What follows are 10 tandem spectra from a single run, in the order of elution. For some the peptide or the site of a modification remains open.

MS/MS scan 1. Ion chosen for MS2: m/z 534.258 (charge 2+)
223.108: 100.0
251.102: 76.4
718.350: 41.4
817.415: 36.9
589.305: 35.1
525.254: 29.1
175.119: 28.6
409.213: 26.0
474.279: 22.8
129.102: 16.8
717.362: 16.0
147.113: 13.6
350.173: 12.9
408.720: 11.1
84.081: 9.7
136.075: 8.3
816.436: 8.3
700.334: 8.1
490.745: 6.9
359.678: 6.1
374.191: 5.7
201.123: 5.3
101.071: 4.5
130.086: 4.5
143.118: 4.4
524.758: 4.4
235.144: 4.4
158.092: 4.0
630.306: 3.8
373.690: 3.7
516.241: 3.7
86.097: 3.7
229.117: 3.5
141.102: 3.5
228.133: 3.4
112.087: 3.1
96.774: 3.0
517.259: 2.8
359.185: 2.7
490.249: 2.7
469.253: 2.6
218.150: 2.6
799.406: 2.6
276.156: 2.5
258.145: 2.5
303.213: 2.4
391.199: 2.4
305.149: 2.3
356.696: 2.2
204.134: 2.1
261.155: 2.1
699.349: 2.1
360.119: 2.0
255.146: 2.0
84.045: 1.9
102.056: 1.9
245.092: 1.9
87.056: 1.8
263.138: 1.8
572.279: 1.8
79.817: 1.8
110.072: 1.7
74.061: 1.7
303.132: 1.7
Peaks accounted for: y1 +R (175.119), y2 +K (303.213), y4 +GN (474.279), y5 +D (589.305), y6 +Q(+0.98) (718.350), y6(2+) (359.678), y7 +V (817.415), y7(2+) (409.213), y8(2+) +Y (490.745), b2 +SY (251.102), b3 +V (350.173), y1-NH3 (158.092), y5-NH3 (572.279), y6-H2O (700.334), y7-H2O (799.406), a2 (223.108), precursor-H2O(2+) (525.254), int VQ(+0.98)-CO (201.123), int VQ(+0.98) (229.117), int YV-CO (235.144), int YV (263.138), Imm-K-NH3 (84.081), Imm-N (87.056), Imm-R-NH3 (112.087), Imm-Y (136.075)
Proposed peptide: SYVQ(+0.98)DGNKR (0.99)
Monoisotopic mass: 1066.5043 Da; Matched intensity: 75%; Order not shown by the fragments: G6-N7

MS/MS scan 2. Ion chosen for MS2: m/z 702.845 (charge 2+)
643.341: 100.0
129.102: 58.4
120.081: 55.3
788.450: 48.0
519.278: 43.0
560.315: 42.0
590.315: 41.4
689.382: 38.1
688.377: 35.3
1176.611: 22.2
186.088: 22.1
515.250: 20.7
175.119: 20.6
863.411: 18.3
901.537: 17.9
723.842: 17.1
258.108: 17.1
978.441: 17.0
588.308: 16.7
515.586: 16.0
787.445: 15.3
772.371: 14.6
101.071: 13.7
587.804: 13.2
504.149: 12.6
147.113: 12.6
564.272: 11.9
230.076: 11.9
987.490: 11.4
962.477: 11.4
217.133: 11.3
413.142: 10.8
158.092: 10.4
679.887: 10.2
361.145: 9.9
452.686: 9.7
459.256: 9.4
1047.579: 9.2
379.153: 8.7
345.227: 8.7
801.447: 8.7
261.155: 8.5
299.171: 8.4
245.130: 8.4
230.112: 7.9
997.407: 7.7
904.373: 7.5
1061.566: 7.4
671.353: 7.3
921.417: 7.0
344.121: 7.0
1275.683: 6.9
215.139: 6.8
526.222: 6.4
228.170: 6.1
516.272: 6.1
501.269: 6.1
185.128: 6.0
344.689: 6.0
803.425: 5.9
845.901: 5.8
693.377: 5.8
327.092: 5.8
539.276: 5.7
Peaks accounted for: y1 +K (147.113), y5 (519.278), y6 +A (590.315), y7 +V (689.382), y8 +V (788.450), y9 +I (901.537), y10 +C(+57.02) (1061.566), y11(2+) +N (588.308), b2 +DN (230.076), b3 +N (344.121), b4 +C(+57.02) (504.149), y1-H2O (129.102), y5-H2O (501.269), b3-NH3 (327.092)
Proposed peptide: DNNC(+57.02)IVVAPSTSK (0.99)
Monoisotopic mass: 1403.6715 Da; Matched intensity: 31%; Order not shown by the fragments: D1-N2, P9-S12

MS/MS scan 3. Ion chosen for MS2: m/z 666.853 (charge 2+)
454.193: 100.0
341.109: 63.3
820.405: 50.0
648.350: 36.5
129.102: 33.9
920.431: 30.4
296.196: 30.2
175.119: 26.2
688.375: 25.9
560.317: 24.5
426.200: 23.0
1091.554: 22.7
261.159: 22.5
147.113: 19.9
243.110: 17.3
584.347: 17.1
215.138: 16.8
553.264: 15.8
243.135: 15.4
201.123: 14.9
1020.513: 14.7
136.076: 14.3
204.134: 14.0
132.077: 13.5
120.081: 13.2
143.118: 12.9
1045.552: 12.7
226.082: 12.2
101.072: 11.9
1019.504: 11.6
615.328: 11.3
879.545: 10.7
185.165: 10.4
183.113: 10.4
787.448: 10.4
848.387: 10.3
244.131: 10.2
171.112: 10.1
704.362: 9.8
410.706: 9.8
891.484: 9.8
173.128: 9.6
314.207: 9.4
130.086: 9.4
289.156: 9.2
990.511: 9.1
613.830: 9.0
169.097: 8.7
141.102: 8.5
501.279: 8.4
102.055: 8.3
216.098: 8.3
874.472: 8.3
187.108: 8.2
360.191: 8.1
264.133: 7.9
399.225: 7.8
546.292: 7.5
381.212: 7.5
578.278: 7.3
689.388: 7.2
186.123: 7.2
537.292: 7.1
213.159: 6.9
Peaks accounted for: y1 +K (147.113), y2 +N (261.159), y6 (704.362), y8 +SE (920.431), y9 +V (1019.504), b2 +VT (201.123), b3 +L (314.207), y1-H2O (129.102), y1-NH3 (130.086), y2-NH3 (244.131), b2-H2O (183.113), b3-H2O (296.196), a2 (173.128), Imm-E (102.055), y9 isotope (1020.513)
Proposed peptide: VTLVSESE(+57.02)GLNK (0.65); alternatively VTLVSE(+57.02)SEGLNK (0.05); alternatively something unlisted (0.30)

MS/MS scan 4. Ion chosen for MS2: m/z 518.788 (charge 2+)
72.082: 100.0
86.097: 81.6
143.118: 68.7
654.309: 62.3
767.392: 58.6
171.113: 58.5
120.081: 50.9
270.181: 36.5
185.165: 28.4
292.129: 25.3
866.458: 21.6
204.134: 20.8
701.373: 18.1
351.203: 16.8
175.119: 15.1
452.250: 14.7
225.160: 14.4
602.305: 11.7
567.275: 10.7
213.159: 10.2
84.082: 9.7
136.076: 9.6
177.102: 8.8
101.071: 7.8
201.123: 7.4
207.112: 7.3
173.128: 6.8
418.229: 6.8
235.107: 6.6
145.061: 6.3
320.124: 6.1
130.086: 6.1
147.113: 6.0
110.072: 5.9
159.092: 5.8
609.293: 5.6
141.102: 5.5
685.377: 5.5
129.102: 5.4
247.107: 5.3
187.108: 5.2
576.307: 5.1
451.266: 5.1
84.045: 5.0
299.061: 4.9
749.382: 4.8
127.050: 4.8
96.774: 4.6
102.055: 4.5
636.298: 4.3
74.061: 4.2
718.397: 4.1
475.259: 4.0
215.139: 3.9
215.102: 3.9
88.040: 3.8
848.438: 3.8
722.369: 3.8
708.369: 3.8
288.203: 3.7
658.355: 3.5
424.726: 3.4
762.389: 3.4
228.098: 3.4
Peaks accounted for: none
Proposed peptide: no peptide assigned

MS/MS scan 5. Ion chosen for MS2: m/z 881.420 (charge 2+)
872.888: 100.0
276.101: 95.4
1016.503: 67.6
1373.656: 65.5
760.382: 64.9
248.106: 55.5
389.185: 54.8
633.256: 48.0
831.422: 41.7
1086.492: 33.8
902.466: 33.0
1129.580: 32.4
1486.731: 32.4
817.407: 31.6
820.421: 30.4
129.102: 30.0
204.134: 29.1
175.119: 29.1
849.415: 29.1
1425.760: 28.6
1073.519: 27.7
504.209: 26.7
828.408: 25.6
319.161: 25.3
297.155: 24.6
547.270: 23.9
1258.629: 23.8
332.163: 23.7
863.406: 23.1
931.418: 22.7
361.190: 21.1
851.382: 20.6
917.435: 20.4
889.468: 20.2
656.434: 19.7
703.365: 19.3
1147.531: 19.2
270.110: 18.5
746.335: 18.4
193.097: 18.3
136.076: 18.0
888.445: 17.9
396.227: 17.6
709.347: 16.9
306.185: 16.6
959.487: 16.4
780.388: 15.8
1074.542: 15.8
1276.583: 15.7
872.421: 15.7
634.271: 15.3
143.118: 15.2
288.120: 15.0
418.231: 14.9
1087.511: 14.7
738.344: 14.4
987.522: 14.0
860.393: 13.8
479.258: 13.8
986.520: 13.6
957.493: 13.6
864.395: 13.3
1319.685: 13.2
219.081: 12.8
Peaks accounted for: y2 +GK (204.134), y3 +D (319.161), y4 +V (418.231), y5 +E (547.270), y7 +GV (703.365), y8 +G (760.382), y9 +A (831.422), y10 +A (902.466), y11 +N (1016.503), y12 +I (1129.580), y13 +E (1258.629), y14 +D (1373.656), y15 +I (1486.731), b2 +(+57.02)-M(+15.99)A (276.101), b3 +I (389.185), b4 +D (504.209), b5 +E (633.256), b6 +I (746.335), b7 +N (860.393), b8 +A (931.418), y1-H2O (129.102), a2 (248.106), a3 (361.190), precursor-CH4SO(2+) (849.415), precursor-H2O(2+) (872.421)
Proposed peptide: (+57.02)-M(+15.99)AIDEINAAGGVEVDGK (0.70); alternatively something unlisted (0.30)

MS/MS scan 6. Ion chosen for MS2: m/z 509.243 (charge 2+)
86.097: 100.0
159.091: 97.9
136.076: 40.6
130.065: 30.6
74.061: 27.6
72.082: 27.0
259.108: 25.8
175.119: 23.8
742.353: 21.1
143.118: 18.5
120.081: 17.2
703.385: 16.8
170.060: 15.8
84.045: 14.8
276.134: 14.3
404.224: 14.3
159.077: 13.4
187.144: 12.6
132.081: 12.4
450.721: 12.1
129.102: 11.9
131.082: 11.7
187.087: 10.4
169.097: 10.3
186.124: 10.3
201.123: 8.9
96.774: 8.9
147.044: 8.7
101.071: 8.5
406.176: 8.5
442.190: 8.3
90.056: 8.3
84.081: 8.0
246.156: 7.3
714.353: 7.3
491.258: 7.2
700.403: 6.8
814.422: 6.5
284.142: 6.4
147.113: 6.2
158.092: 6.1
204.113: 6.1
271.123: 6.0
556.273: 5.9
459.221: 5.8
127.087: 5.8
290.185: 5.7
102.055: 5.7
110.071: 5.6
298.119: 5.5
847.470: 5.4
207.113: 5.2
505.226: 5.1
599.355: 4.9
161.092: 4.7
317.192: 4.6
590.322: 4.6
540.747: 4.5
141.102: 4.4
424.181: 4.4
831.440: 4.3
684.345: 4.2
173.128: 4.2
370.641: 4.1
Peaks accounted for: y1 +A (90.056), y2 +W (276.134), b1 +(+57.02)-T (159.077), b4 +GDK (459.221), b5 +P (556.273), b6 +W (742.353), b4-NH3 (442.190), a1 (131.082), a6 (714.353), Imm-T (74.061), Imm-K-NH3 (84.081), Imm-W (159.091)
Proposed peptide: (+57.02)-TGDKPWWA (0.30); alternatively TGDK(+57.02)PWWA (0.25); alternatively TGD(+57.02)KPWWA (0.20); alternatively something unlisted (0.25)

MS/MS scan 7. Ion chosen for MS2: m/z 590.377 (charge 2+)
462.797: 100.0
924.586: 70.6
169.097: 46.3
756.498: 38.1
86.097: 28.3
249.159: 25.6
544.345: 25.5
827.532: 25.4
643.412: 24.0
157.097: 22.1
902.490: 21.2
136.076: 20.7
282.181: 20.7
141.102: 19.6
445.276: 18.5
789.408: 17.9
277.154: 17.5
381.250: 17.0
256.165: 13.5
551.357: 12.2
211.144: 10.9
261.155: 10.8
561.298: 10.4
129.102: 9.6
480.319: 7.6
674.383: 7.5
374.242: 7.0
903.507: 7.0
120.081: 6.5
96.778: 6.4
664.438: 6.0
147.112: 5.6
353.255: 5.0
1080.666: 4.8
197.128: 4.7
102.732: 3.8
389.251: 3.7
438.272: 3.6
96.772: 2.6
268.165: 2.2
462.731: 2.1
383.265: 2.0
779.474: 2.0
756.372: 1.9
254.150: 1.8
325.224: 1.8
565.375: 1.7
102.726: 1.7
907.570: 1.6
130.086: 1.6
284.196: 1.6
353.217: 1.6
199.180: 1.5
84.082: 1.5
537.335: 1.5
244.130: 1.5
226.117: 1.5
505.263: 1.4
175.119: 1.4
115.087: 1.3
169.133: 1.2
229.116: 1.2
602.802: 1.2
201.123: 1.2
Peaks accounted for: y1 +K (147.112), y2 +N (261.155), y3 +L (374.242), y4 +A (445.276), y5 +V (544.345), y6 +V (643.412), y7 +L (756.498), y8 +A (827.532), y9 +P (924.586), y9(2+) (462.797), y11 +GV (1080.666), b2 +VG (157.097), b3 +V (256.165), b4 +P (353.217), b6 +AL (537.335), y1-NH3 (130.086), y2-NH3 (244.130), a2 (129.102), a4 (325.224), int PA-CO (141.102), int PA (169.097), int VP-CO (169.133), int VP (197.128), int GVP (254.150), int VPA (268.165), int PAL (282.181), int ALV (284.196), int VPAL (381.250), int ALVV (383.265), int PALVV (480.319), int PALVVA (551.357), Imm-K-NH3 (84.082), Imm-L/I (86.097)
Proposed peptide: VGVPALVVALNK (0.99)
Monoisotopic mass: 1178.7387 Da; Matched intensity: 74%; Order not shown by the fragments: none

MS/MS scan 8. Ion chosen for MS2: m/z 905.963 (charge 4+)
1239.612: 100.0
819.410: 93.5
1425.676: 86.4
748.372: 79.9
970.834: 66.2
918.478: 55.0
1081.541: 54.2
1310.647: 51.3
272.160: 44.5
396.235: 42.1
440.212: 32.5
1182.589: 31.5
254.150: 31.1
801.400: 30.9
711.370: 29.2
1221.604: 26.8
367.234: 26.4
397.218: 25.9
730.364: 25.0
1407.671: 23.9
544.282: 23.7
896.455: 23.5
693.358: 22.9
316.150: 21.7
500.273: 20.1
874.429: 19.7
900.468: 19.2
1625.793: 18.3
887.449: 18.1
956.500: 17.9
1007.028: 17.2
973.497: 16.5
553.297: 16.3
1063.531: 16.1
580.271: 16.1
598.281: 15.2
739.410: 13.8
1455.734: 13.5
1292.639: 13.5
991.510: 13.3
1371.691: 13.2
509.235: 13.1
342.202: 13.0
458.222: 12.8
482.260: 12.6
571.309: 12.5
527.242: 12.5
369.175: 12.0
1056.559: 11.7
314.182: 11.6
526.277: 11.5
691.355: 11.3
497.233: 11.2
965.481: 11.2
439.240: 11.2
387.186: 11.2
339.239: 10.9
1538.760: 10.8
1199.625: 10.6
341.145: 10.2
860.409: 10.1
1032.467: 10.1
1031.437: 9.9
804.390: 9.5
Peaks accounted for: none
Proposed peptide: unknown

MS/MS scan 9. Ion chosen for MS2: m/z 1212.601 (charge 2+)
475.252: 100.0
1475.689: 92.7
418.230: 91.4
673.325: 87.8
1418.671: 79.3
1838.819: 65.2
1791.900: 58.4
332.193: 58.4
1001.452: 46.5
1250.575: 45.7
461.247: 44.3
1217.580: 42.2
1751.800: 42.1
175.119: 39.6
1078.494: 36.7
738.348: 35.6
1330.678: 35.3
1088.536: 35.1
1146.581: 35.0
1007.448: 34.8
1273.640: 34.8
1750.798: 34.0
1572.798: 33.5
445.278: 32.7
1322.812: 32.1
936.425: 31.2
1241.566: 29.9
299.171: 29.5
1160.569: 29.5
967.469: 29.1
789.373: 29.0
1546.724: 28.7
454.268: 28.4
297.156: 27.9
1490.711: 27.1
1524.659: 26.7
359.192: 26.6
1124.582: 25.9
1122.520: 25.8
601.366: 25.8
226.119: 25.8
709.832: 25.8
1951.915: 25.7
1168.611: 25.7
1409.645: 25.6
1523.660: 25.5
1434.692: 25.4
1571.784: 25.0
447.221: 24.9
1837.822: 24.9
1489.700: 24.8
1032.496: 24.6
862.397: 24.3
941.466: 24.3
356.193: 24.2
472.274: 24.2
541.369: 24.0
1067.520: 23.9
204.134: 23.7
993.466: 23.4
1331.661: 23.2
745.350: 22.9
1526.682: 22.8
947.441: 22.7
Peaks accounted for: y1 +R (175.119), y7 (789.373), y9 +AM(+15.99) (1007.448), y10 +A (1078.494), y12 +TA (1250.575), y15 +DSA (1523.660), y18 +GGL (1750.798), y19 +S (1837.822), y21(2+) +LL (1032.496), b4 (359.192), b5 +L (472.274), b5-H2O (454.268), y15 isotope (1524.659), y18 isotope (1751.800), y19 isotope (1838.819)
Proposed peptide: TSVALLSGGLDSATAAAM(+15.99)ALEEGDR picked at isotope +2 (0.99)
Monoisotopic mass: 2421.1693 Da; Matched intensity: 22%; Order not shown by the fragments: T1-A4, G8-L10, D11-A13, T14-A15, A17-M18, A19-D24

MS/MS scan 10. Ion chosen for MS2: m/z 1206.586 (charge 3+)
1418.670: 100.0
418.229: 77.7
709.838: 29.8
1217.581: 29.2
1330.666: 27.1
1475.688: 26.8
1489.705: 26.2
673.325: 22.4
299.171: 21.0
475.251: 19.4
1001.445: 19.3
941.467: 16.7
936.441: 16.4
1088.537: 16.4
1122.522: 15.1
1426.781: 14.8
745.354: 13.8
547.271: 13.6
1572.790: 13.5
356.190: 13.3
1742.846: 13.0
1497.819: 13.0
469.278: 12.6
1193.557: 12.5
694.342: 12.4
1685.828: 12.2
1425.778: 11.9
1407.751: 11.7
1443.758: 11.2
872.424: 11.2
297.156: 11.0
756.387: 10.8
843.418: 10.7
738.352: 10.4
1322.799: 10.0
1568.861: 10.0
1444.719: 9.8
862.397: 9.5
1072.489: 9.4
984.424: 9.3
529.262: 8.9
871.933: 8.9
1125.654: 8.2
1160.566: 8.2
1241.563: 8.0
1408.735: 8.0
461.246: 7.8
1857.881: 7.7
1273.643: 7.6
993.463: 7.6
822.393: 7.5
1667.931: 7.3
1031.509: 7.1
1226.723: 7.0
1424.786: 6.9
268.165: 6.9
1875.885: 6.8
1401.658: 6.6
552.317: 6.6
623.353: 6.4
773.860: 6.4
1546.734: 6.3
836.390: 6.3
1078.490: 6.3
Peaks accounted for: y4 (418.229), y5 +E (547.271), y6 +F (694.342), y7 +Q (822.393), y8 +N (936.441), y9 +W (1122.522), y10 +A (1193.557), y12 +PQ (1418.670), y12(2+) (709.838), y13 +A (1489.705), y13(2+) (745.354), y15 +PV (1685.828), y15(2+) (843.418), y16 +G (1742.846), y16(2+) (871.933), y17 +D (1857.881), b3 +(+57.02)-IGQ (356.190), b4 +I (469.278), b7 +TAD (756.387), b9 +GQ (941.467), b10 +F (1088.537), b11 +E (1217.581), b12 +I (1330.666), b13 +L (1443.758), b14 +E (1572.790), b17 +STD (1875.885), y5-H2O (529.262), b5-H2O (552.317), b6-H2O (623.353), int PVA (268.165), int APQ (297.156), int GQI (299.171)
Proposed peptide: (+57.02)-IGQITADGQFEILESTDGPVAPQAWNQFEPSSK (0.65); alternatively something unlisted (0.35)

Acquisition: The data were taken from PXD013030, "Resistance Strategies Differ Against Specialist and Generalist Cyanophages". Experimental condition: organism: Synechococcus; treatment: cyanophage infection. Proteolysis was carried out with trypsin. Instrument: Q Exactive; fragmentation: HCD.